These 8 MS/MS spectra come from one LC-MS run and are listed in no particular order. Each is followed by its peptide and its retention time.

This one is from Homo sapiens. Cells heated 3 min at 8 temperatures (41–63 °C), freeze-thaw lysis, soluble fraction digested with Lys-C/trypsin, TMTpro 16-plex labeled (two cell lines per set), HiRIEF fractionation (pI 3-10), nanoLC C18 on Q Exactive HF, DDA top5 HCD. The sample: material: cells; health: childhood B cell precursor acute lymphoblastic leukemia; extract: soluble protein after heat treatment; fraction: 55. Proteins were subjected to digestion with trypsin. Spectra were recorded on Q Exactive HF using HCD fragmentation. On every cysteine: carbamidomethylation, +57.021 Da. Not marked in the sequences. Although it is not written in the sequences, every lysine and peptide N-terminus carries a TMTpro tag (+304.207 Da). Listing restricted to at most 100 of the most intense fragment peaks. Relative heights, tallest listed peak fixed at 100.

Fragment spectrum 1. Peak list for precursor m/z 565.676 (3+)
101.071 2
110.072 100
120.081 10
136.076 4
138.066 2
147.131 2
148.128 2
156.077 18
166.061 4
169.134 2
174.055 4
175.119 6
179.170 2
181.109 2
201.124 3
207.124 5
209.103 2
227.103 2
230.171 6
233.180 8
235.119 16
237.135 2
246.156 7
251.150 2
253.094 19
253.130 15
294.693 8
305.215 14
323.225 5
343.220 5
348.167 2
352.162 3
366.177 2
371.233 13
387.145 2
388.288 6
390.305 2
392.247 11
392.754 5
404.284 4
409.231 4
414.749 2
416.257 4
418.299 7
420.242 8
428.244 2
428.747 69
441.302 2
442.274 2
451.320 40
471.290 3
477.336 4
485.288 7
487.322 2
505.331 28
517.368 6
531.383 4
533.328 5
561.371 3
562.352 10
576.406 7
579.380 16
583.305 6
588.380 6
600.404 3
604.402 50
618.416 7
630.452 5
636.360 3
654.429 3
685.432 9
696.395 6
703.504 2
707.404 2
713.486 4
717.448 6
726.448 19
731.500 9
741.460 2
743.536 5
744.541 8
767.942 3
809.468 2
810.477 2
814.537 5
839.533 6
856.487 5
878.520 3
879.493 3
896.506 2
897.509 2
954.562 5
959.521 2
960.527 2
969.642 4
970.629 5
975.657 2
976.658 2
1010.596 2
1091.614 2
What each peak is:
| m/z | ion |
|---|---|
| 451.320 | y1 |
| 579.380 | y2 |
| 726.448 | y3 |
| 839.533 | y4 |
| 954.562 | y5 |
| 1091.614 | y6 |
| 392.247 | b1 |
| 505.331 | b2 |
| 604.402 | b3 |
| 741.460 | b4 |
| 371.233 | b4²⁺ |
| 856.487 | b5 |
| 428.747 | b5²⁺ |
| 485.288 | b6²⁺ |
| 561.371 | y2-H2O |
| 562.352 | y2-NH3 |
| 487.322 | b2-H2O |
| 477.336 | a2 |
| 576.406 | a3 |
| 237.135 | int VH |
| 253.094 | int HD |
| 352.162 | int VHD |
| 366.177 | int HDL |
| 101.071 | immonium Q |
| 110.072 | immonium H |
| 120.081 | immonium F |
| 305.215 | intact tag |
Top hit: SLVHDLFQK
Estimated confidence: near certain
Recorded at 55.5 min

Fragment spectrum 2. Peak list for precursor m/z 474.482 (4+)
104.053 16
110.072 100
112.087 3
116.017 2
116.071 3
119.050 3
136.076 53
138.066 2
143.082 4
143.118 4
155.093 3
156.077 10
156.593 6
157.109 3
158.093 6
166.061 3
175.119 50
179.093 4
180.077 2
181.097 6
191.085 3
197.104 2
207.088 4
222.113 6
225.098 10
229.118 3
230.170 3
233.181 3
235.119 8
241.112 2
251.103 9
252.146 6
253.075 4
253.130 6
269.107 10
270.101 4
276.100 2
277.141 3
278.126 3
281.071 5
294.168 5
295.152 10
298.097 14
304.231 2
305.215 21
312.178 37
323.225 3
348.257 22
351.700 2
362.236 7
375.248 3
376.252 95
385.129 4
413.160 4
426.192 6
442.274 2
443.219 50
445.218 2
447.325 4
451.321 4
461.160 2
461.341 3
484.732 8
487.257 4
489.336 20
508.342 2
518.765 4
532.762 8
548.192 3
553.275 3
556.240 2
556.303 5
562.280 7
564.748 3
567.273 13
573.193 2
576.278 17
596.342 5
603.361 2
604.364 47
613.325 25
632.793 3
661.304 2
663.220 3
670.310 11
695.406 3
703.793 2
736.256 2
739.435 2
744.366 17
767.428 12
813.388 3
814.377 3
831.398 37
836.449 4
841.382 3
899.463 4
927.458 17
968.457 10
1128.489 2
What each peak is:
| m/z | ion |
|---|---|
| 175.119 | y1 |
| 312.178 | y2 |
| 156.593 | y2²⁺ |
| 443.219 | y3 |
| 222.113 | y3²⁺ |
| 556.303 | y4 |
| 613.325 | y5 |
| 744.366 | y6 |
| 831.398 | y7 |
| 968.457 | y8 |
| 484.732 | y8²⁺ |
| 1128.489 | y9 |
| 564.748 | y9²⁺ |
| 703.793 | y11²⁺ |
| 376.252 | b1 |
| 489.336 | b2 |
| 604.364 | b3 |
| 767.428 | b4 |
| 927.458 | b5 |
| 532.762 | b6²⁺ |
| 576.278 | b7²⁺ |
| 670.310 | b9²⁺ |
| 157.109 | y1-H2O |
| 158.093 | y1-NH3 |
| 294.168 | y2-H2O |
| 295.152 | y2-NH3 |
| 426.192 | y3-NH3 |
| 813.388 | y7-H2O |
| 814.377 | y7-NH3 |
| 556.240 | y9-NH3²⁺ |
| 567.273 | b7-H2O²⁺ |
| 632.793 | b8-H2O²⁺ |
| 661.304 | b9-H2O²⁺ |
| 348.257 | a1 |
| 461.341 | a2 |
| 739.435 | a4 |
| 899.463 | a5 |
| 197.104 | int HS-CO |
| 207.088 | int HS-H2O |
| 225.098 | int HS |
| 229.118 | int LD |
| 241.112 | int MH-CO |
| 269.107 | int MH |
| 270.101 | int CH-CO |
| 276.100 | int SMG |
| 298.097 | int CH |
| 385.129 | int CHS |
| 413.160 | int HSMG |
| 461.160 | int YCH |
| 548.192 | int YCHS |
| 104.053 | immonium M |
| 110.072 | immonium H |
| 112.087 | immonium R-NH3 |
| 136.076 | immonium Y |
| 305.215 | intact tag |
Top hit: ALDYCHSMGIMHR
Estimated confidence: near certain
Recorded at 38.0 min

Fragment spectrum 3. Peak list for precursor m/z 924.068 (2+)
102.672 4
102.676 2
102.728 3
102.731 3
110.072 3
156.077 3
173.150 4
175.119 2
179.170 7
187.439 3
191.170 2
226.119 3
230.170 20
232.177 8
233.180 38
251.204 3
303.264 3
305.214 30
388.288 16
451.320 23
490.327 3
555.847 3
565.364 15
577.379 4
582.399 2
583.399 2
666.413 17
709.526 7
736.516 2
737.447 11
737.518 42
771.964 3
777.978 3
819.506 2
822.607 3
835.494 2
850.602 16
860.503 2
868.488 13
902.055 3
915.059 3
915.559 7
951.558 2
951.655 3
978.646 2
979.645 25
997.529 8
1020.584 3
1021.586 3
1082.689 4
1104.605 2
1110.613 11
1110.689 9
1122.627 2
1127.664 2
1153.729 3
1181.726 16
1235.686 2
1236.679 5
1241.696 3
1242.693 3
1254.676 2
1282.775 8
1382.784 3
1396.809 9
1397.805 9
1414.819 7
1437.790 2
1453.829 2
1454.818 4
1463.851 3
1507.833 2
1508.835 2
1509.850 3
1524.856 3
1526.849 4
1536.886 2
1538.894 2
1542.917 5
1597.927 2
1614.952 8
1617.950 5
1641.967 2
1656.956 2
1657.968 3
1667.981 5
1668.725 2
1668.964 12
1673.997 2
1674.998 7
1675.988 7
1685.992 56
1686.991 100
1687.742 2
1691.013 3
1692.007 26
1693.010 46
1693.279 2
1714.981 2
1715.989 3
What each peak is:
| m/z | ion |
|---|---|
| 451.320 | y1 |
| 565.364 | y2 |
| 666.413 | y3 |
| 737.447 | y4 |
| 868.488 | y5 |
| 997.529 | y6 |
| 1110.613 | y7 |
| 737.518 | b1 |
| 850.602 | b2 |
| 979.645 | b3 |
| 1110.689 | b4 |
| 555.847 | b4²⁺ |
| 1181.726 | b5 |
| 1282.775 | b6 |
| 1396.809 | b7 |
| 709.526 | a1 |
| 822.607 | a2 |
| 951.655 | a3 |
| 1082.689 | a4 |
| 1153.729 | a5 |
| 915.059 | precursor-H2O²⁺ |
| 915.559 | precursor-NH3²⁺ |
| 305.214 | intact tag |
| 1397.805 | b7+i |
Top hit: KLEMATNK
Estimated confidence: near certain
Recorded at 38.5 min

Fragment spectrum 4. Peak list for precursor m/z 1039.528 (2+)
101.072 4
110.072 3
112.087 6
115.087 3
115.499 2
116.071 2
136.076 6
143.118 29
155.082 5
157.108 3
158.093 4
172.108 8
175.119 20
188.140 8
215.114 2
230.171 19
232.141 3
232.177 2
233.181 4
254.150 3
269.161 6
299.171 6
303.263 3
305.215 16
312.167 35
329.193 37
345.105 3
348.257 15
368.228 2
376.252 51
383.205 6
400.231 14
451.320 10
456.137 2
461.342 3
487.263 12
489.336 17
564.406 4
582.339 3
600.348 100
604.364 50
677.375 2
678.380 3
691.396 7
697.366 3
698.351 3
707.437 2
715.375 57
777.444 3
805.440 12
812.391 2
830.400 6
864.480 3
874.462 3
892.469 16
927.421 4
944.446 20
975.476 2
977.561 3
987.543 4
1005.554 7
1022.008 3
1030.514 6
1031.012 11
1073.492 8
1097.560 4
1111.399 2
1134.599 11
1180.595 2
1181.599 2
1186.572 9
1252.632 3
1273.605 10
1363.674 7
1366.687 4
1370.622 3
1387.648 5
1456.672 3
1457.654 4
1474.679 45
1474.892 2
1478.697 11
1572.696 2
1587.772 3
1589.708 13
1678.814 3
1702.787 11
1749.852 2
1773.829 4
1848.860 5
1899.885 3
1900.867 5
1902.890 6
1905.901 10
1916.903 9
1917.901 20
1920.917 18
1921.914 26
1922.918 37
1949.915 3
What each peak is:
| m/z | ion |
|---|---|
| 175.119 | y1 |
| 232.141 | y2 |
| 329.193 | y3 |
| 400.231 | y4 |
| 487.263 | y5 |
| 600.348 | y6 |
| 715.375 | y7 |
| 830.400 | y8 |
| 944.446 | y9 |
| 1073.492 | y10 |
| 1186.572 | y11 |
| 1273.605 | y12 |
| 1387.648 | y13 |
| 1474.679 | y14 |
| 1589.708 | y15 |
| 1702.787 | y16 |
| 376.252 | b1 |
| 489.336 | b2 |
| 604.364 | b3 |
| 691.396 | b4 |
| 805.440 | b5 |
| 892.469 | b6 |
| 1005.554 | b7 |
| 1134.599 | b8 |
| 1363.674 | b10 |
| 1478.697 | b11 |
| 1678.814 | b13 |
| 1749.852 | b14 |
| 157.108 | y1-H2O |
| 158.093 | y1-NH3 |
| 215.114 | y2-NH3 |
| 312.167 | y3-NH3 |
| 383.205 | y4-NH3 |
| 582.339 | y6-H2O |
| 697.366 | y7-H2O |
| 698.351 | y7-NH3 |
| 812.391 | y8-H2O |
| 927.421 | y9-NH3 |
| 1370.622 | y13-NH3 |
| 1456.672 | y14-H2O |
| 1457.654 | y14-NH3 |
| 874.462 | b6-H2O |
| 987.543 | b7-H2O |
| 348.257 | a1 |
| 461.342 | a2 |
| 777.444 | a5 |
| 864.480 | a6 |
| 977.561 | a7 |
| 1030.514 | precursor-H2O²⁺ |
| 1031.012 | precursor-NH3²⁺ |
| 155.082 | int PG |
| 345.105 | int NDD |
| 112.087 | immonium R-NH3 |
| 305.215 | intact tag |
Top hit: ALDSNSLENDDLSAPGR
Estimated confidence: very likely
Recorded at 47.5 min

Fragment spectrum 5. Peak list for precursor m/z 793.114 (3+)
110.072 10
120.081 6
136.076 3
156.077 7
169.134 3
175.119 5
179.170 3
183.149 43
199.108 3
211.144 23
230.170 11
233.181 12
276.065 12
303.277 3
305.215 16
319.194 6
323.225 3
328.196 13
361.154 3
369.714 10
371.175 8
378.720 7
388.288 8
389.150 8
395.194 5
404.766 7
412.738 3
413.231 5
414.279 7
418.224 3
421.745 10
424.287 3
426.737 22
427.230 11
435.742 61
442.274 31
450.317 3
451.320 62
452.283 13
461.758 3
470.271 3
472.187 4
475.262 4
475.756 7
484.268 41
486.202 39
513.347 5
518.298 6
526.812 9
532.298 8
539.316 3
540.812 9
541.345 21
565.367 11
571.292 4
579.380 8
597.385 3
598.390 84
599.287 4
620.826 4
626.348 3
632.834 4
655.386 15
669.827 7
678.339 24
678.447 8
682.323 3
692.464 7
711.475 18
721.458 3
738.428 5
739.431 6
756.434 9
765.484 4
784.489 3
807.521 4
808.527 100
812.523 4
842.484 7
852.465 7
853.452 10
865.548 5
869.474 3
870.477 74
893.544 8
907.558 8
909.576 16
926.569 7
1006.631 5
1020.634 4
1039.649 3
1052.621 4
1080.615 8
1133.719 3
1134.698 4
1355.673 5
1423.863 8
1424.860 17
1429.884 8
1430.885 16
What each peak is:
| m/z | ion |
|---|---|
| 451.320 | y1 |
| 598.390 | y2 |
| 711.475 | y3 |
| 808.527 | y4 |
| 404.766 | y4²⁺ |
| 909.576 | y5 |
| 442.274 | b1 |
| 541.345 | b2 |
| 655.386 | b3 |
| 328.196 | b3²⁺ |
| 756.434 | b4 |
| 378.720 | b4²⁺ |
| 870.477 | b5 |
| 435.742 | b5²⁺ |
| 484.268 | b6²⁺ |
| 1080.615 | b7 |
| 540.812 | b7²⁺ |
| 620.826 | b8²⁺ |
| 1355.673 | b9 |
| 678.339 | b9²⁺ |
| 319.194 | b3-H2O²⁺ |
| 738.428 | b4-H2O |
| 369.714 | b4-H2O²⁺ |
| 852.465 | b5-H2O |
| 853.452 | b5-NH3 |
| 426.737 | b5-H2O²⁺ |
| 427.230 | b5-NH3²⁺ |
| 475.262 | b6-H2O²⁺ |
| 475.756 | b6-NH3²⁺ |
| 532.298 | b7-NH3²⁺ |
| 669.827 | b9-NH3²⁺ |
| 414.279 | a1 |
| 513.347 | a2 |
| 842.484 | a5 |
| 1052.621 | a7 |
| 183.149 | int PL-CO |
| 199.108 | int TP |
| 211.144 | int PL |
| 276.065 | int CD |
| 371.175 | int PLC |
| 389.150 | int LCD |
| 486.202 | int PLCD |
| 599.287 | int PLCDL |
| 110.072 | immonium H |
| 120.081 | immonium F |
| 305.215 | intact tag |
Top hit: HVNTNPLCDLTPIFK
Estimated confidence: near certain
Recorded at 64.3 min

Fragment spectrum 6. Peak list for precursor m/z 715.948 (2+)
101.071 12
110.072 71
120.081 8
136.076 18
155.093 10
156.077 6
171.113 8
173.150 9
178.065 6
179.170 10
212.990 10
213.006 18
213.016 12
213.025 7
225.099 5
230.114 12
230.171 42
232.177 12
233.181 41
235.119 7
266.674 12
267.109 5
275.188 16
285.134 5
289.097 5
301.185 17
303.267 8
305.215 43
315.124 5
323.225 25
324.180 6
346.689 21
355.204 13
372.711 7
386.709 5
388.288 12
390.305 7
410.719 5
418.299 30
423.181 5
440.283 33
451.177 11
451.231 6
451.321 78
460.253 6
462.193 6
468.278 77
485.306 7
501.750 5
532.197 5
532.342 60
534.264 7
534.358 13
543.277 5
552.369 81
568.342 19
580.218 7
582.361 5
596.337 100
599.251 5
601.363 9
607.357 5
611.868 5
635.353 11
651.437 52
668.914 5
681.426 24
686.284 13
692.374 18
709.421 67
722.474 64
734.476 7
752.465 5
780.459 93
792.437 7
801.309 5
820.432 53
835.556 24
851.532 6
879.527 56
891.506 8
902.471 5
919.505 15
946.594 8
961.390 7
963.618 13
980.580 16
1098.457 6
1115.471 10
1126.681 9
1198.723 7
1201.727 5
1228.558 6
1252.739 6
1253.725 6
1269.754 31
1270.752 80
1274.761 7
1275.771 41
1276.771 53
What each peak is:
| m/z | ion |
|---|---|
| 451.321 | y1 |
| 552.369 | y2 |
| 651.437 | y3 |
| 722.474 | y4 |
| 835.556 | y5 |
| 963.618 | y6 |
| 468.278 | b1 |
| 596.337 | b2 |
| 709.421 | b3 |
| 780.459 | b4 |
| 879.527 | b5 |
| 980.580 | b6 |
| 534.358 | y2-H2O |
| 946.594 | y6-NH3 |
| 440.283 | a1 |
| 568.342 | a2 |
| 681.426 | a3 |
| 752.465 | a4 |
| 851.532 | a5 |
| 171.113 | int AV |
| 101.071 | immonium Q |
| 136.076 | immonium Y |
| 305.215 | intact tag |
Top hit: YQIAVTK
Estimated confidence: very likely
Also possible: YQLAVTK [long shot]
The I/L forms fit the peaks equally well.
Recorded at 46.3 min

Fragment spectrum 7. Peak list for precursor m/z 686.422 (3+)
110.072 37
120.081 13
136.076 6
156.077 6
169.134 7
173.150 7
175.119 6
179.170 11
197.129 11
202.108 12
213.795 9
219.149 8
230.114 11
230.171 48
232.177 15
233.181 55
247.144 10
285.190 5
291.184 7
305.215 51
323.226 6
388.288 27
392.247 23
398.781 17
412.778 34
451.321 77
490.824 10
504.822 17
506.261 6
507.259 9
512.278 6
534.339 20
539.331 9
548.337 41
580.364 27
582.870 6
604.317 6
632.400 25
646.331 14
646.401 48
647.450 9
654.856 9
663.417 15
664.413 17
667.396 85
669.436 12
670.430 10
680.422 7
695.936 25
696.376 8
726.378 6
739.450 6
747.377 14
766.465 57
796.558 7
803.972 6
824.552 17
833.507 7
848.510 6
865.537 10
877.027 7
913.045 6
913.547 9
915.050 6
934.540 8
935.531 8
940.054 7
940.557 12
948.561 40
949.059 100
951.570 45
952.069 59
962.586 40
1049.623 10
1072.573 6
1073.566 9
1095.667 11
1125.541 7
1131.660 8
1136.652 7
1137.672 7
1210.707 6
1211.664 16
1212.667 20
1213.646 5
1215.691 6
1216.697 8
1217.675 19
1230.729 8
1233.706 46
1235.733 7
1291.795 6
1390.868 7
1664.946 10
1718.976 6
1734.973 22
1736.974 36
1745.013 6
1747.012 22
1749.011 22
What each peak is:
| m/z | ion |
|---|---|
| 451.321 | y1 |
| 580.364 | y2 |
| 667.396 | y3 |
| 766.465 | y4 |
| 865.537 | y5 |
| 962.586 | y6 |
| 1049.623 | y7 |
| 1136.652 | y8 |
| 1233.706 | y9 |
| 833.507 | y10²⁺ |
| 392.247 | b1 |
| 824.552 | b2 |
| 412.778 | b2²⁺ |
| 504.822 | b4²⁺ |
| 1095.667 | b5 |
| 548.337 | b5²⁺ |
| 1291.795 | b7 |
| 646.401 | b7²⁺ |
| 1390.868 | b8 |
| 695.936 | b8²⁺ |
| 739.450 | b9²⁺ |
| 803.972 | b10²⁺ |
| 848.510 | y5-NH3 |
| 1215.691 | y9-H2O |
| 539.331 | b5-H2O²⁺ |
| 796.558 | a2 |
| 680.422 | precursor-H2O³⁺ |
| 305.215 | intact tag |
| 1216.697 | y9-H2O+i |
Top hit: SKPSSPVVSEK
Estimated confidence: near certain
Recorded at 33.6 min

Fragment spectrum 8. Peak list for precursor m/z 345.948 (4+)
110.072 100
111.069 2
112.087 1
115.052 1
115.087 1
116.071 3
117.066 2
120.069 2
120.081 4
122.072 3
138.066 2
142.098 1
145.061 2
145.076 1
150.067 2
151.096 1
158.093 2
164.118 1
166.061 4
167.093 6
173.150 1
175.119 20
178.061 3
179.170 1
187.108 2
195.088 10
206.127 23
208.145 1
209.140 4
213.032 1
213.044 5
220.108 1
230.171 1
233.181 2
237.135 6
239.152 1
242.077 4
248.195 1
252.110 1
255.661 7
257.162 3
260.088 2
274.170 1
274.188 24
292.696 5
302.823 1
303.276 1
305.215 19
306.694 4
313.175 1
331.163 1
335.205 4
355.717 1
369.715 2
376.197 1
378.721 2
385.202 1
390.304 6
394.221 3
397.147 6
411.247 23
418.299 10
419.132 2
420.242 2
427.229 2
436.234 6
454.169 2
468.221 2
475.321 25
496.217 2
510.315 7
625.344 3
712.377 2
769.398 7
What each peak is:
| m/z | ion |
|---|---|
| 175.119 | y1 |
| 274.188 | y2 |
| 411.247 | y3 |
| 206.127 | y3²⁺ |
| 510.315 | y4 |
| 255.661 | y4²⁺ |
| 625.344 | y5 |
| 313.175 | y5²⁺ |
| 712.377 | y6 |
| 769.398 | y7 |
| 385.202 | y7²⁺ |
| 302.823 | y8³⁺ |
| 418.299 | b1 |
| 475.321 | b2 |
| 306.694 | b3²⁺ |
| 335.205 | b4²⁺ |
| 378.721 | b5²⁺ |
| 436.234 | b6²⁺ |
| 158.093 | y1-NH3 |
| 257.162 | y2-NH3 |
| 394.221 | y3-NH3 |
| 376.197 | y7-H2O²⁺ |
| 369.715 | b5-H2O²⁺ |
| 427.229 | b6-H2O²⁺ |
| 390.304 | a1 |
| 117.066 | int GS-CO |
| 145.061 | int GS |
| 167.093 | int GH-CO |
| 195.088 | int GH |
| 209.140 | int VH-CO |
| 237.135 | int VH |
| 242.077 | int GSD-H2O |
| 252.110 | int GHG |
| 260.088 | int GSD |
| 397.147 | int HGSD |
| 110.072 | immonium H |
| 112.087 | immonium R-NH3 |
| 305.215 | intact tag |
Top hit: LGHGSDVHVR
Estimated confidence: near certain
Recorded at 19.3 min